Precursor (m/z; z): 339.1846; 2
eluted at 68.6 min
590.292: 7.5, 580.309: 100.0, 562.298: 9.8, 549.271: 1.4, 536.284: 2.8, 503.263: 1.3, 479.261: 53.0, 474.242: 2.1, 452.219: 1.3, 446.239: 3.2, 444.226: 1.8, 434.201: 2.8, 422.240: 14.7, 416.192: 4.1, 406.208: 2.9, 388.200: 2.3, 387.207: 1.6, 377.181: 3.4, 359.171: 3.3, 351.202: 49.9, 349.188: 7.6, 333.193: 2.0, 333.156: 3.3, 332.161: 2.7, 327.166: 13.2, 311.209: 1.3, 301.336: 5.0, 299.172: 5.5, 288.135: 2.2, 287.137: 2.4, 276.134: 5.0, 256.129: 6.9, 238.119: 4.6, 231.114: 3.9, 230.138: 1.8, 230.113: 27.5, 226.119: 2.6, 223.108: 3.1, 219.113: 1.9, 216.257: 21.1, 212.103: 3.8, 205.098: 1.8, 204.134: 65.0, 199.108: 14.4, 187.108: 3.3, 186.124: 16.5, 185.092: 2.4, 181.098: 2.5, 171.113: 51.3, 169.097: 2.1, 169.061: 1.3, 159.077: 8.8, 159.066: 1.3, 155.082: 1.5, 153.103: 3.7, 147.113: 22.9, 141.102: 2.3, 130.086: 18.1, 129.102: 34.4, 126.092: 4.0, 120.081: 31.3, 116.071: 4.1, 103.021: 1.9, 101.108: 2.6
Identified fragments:
* 101.108 = imm. K
* 120.081 = imm. F
* 129.102 = y1-H2O
* 130.086 = y1-NH3
* 147.113 = y1
* 186.124 = y2-H2O
* 187.108 = y2-NH3
* 204.134 = y2
* 219.113 = b2
* 238.119 = int. GTP-H2O
* 256.129 = int. GTP
* 276.134 = b3
* 349.188 = a4
* 359.171 = b4-H2O
* 377.181 = b4
Hits: {"AFGTPGK": "65%"}
Observed mass: 676.355 Da

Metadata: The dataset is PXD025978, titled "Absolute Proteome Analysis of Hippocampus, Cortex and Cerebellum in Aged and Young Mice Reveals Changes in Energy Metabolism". The sample was sourced from Mus musculus. Sample details: strain: C57BL/10J; extract: SDS lysate, MED FASP LysC and trypsin digest. Enzyme: trypsin. Spectra were recorded on Q Exactive HF using HCD fragmentation.